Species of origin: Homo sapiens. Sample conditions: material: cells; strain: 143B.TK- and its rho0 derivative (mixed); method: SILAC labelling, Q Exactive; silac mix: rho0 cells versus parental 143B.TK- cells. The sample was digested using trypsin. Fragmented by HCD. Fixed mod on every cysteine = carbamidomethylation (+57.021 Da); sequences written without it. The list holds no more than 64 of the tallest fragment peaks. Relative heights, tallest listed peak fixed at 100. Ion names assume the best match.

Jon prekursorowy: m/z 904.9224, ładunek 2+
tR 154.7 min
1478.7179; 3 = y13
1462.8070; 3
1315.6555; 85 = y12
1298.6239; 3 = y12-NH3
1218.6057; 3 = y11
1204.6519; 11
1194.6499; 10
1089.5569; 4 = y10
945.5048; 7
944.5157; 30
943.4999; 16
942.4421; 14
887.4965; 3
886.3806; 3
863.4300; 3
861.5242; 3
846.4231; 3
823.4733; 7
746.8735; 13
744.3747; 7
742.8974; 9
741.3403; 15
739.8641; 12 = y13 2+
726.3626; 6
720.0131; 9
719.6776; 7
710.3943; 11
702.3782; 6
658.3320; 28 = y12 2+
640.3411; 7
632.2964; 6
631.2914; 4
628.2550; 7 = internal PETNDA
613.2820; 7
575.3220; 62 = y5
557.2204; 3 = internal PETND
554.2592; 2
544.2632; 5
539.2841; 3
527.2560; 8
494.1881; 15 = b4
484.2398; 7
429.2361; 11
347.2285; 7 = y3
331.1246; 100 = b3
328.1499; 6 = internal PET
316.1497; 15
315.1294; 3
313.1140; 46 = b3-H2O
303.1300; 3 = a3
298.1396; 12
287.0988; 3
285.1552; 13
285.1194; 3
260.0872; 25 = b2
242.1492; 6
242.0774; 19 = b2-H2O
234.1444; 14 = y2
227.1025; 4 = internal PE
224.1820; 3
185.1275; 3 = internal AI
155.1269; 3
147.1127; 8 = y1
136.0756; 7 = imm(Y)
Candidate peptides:
  (carb)-DTAYPETNDAIPMISK, 99%
Modified residues: carbamylation on the N-terminus
Monoisotopic mass: 1807.8298 Da
Cleavages seen: 9 of 15